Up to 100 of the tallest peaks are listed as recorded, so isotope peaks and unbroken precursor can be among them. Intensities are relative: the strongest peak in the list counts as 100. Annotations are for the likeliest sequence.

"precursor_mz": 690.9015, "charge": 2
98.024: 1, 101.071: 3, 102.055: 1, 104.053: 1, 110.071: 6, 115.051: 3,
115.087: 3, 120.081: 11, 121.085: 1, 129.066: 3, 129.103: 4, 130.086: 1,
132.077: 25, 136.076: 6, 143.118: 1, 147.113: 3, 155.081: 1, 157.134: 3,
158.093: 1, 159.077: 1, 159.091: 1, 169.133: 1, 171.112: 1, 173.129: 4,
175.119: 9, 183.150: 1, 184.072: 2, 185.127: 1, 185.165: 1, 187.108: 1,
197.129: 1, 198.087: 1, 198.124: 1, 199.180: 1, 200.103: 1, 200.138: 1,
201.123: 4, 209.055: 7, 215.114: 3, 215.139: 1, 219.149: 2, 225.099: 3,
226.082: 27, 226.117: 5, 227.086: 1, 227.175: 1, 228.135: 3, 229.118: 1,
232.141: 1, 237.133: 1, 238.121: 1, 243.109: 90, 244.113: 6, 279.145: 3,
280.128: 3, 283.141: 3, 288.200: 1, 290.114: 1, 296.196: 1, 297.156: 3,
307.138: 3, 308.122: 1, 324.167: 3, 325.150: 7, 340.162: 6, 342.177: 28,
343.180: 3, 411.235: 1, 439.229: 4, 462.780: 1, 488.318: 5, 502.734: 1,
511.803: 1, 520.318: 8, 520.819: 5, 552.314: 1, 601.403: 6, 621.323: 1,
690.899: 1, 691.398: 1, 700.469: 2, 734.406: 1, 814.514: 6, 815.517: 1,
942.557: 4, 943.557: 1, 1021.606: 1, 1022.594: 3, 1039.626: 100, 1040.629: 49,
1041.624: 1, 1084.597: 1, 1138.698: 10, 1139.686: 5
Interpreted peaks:
m/z 175.119: y1 +R
m/z 288.200: y2 +L
m/z 488.318: y4 +SL
m/z 601.403: y5 +L
m/z 700.469: y6 +V
m/z 814.514: y7 +N
m/z 1039.626: y9 +PQ
m/z 520.318: y9^2
m/z 1138.698: y10 +V
m/z 243.109: b2 +NQ
m/z 342.177: b3 +V
m/z 439.229: b4 +P
m/z 158.093: y1-17
m/z 462.780: y8-18^2
m/z 1021.606: y9-18
m/z 1022.594: y9-17
m/z 511.803: y9-17^2
m/z 225.099: b2-18
m/z 226.082: b2-17
m/z 324.167: b3-18
m/z 325.150: b3-17
m/z 215.114: a2
m/z 411.235: a4
m/z 690.899: prec^2
m/z 169.133: int VP-28
m/z 173.129: int LS-28
m/z 197.129: int VP
m/z 198.124: int PQ-28
m/z 199.180: int LL-28
m/z 200.138: int QV-28
m/z 201.123: int LS
m/z 226.117: int PQ
m/z 227.175: int LL
m/z 228.135: int QV
m/z 340.162: int PQN
m/z 552.314: int PQNVL
m/z 101.071: imm(Q)
m/z 227.086: b2-17+i
m/z 244.113: b2+i
m/z 343.180: b3+i
m/z 520.819: y9^2+i
m/z 691.398: prec^2+i
m/z 815.517: y7+i
m/z 1040.629: y9+i
m/z 1041.624: y9+2i
Ranking:
1. NQVPQNVLSLLR (very high)
Mods: none | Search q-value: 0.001 | Observed mass: 1379.788 Da | Order not shown by the fragments: N1-Q2, S9-L10

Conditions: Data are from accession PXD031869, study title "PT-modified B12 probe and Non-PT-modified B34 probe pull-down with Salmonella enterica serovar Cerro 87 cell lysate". Sample source (organism): Salmonella enterica subsp. enterica serovar Cerro. Sample conditions: strain: Cerro 87; material: cell lysate pull-down; medium: LB; treatment: PT-modified DNA probe B12 pull-down. Digest: trypsin. The mass spectrometer was Q Exactive.